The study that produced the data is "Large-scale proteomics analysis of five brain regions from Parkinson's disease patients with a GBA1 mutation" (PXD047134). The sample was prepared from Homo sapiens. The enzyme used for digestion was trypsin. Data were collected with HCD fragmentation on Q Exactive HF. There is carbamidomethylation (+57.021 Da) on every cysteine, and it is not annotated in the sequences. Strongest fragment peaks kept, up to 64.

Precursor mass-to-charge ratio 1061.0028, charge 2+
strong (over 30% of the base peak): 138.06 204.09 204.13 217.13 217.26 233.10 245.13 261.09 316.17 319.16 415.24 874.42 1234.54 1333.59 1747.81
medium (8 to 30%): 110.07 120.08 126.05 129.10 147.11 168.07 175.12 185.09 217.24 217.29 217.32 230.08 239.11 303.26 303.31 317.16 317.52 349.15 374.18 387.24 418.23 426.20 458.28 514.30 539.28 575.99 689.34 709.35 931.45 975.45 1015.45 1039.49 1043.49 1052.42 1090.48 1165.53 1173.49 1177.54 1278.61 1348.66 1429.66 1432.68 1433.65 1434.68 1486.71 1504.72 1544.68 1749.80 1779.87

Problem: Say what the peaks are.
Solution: 147.11 y1; 204.13 y2; 319.16 y3; 418.23 y4; 709.35 y6; 975.45 y8; 1090.48 y9; 1234.54 y11; 1333.59 y12; 1432.68 y13; 1747.81 y16; 874.42 y16++; 261.09 b2; 374.18 b3; 689.34 b6; 129.10 y1-H2O; 233.10 a2; 217.13 PF-CO internal; 245.13 PF internal; 316.17 PFA internal; 415.24 PFAV internal; 514.30 PFAVV internal; 110.07 H immonium; 120.08 F immonium

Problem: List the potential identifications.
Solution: EMIPFAVVGSDHEYQVN(+0.98)GK (confidence 0.98)

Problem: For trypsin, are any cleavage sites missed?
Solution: No site was missed.

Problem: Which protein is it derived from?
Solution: Septin-9 (SEPTIN9, Q9UHD8), residues 493 to 511.

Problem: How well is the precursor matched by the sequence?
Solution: Error +1.2 ppm vs. calculated m/z 1061.0015.